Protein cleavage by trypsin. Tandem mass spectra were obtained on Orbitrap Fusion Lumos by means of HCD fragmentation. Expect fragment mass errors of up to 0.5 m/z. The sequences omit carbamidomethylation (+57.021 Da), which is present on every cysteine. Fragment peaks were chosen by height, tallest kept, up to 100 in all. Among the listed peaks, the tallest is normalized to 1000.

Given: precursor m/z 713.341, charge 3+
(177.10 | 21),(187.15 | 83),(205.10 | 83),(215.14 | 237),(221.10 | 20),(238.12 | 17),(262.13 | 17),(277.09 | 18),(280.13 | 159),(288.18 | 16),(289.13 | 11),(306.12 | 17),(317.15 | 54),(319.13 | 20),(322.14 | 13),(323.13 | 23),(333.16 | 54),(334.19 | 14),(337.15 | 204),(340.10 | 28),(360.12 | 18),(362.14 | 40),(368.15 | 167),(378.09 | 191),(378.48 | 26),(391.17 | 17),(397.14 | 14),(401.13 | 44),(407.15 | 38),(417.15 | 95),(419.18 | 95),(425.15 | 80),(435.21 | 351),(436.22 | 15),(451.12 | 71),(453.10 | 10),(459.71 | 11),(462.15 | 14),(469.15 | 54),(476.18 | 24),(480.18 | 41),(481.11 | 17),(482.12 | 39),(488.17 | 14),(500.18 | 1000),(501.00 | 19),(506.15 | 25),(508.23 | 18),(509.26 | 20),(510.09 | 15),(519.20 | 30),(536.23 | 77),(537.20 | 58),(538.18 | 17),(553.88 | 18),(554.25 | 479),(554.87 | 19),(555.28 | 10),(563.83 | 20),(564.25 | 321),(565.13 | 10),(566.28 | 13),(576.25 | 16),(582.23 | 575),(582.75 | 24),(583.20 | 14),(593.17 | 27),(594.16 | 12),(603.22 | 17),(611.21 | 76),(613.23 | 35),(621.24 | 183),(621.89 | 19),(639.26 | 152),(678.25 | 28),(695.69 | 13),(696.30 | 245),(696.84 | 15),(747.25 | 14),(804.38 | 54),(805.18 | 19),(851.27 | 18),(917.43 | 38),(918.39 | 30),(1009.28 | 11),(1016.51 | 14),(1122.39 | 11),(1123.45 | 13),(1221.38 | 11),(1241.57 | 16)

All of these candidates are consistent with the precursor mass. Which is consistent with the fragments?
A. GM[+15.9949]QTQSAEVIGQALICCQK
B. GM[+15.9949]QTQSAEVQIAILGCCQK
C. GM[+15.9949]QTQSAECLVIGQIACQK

Select C (GM[+15.9949]QTQSAECLVIGQIACQK). b and y ions that find a matching peak: 3 for A, 3 for B and 14 for C.

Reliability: very strong, 99%
Assigned peaks: 435.21 is y3 +CQK, 506.15 is y4 +A, 804.38 is y7 +GQI, 917.43 is y8 +I, 205.10 is b2 +GM[+15.9949], 333.16 is b3 +Q, 425.15 is b8^2, 611.21 is b11^2 +CLV, 696.30 is b13^2 +IG, 187.15 is b2-H2O, 177.10 is a2, 621.24 is a6, 417.15 is b4-NH3 or y3-H2O, 436.22 is y3 M+1, 805.18 is y7 M+1